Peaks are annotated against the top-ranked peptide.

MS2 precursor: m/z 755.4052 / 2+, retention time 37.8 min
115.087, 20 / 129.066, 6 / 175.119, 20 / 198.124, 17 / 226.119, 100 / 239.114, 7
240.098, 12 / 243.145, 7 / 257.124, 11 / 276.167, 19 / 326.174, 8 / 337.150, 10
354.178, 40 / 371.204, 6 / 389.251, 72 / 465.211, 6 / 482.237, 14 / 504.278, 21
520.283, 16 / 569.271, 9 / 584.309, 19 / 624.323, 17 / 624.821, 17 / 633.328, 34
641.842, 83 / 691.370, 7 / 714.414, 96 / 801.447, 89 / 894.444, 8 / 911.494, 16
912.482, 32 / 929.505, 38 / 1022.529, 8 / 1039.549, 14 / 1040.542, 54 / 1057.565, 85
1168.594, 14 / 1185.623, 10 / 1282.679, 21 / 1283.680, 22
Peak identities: 129.066 (b2+); 175.119 (y1+); 198.124 (int PQ-CO); 226.119 (int PQ); 257.124 (int QQ); 276.167 (y2+); 326.174 (int PLD); 354.178 (int PQQ); 389.251 (y3+); 482.237 (int PQQQ); 504.278 (y4+); 520.283 (y9-H2O++); 569.271 (int PQQQS); 584.309 (y10-H2O++); 633.328 (y11-NH3++); 641.842 (y11++); 691.370 (y12++); 714.414 (y6+); 801.447 (y7+); 911.494 (y8-H2O+); 912.482 (y8-NH3+); 929.505 (y8+); 1039.549 (y9-H2O+); 1040.542 (y9-NH3+); 1057.565 (y9+); 1168.594 (y10-NH3+); 1185.623 (y10+); 1282.679 (y11+); 1283.680 (y11+ 13C)
Suggested sequence: AGVPQQQSPLDLTR
How sure: confident, 99%
PTMs: none
Precursor error: +0.8 ppm
Explained intensity: 89%
Cleavages seen: 11 of 13
From protein: Tumor necrosis factor receptor superfamily member 3 (LTBR, P36941)
Residues: 316-329
Observed mass: 1508.796 Da

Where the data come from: The analysed material came from Homo sapiens. Note that fragmentation was by HCD.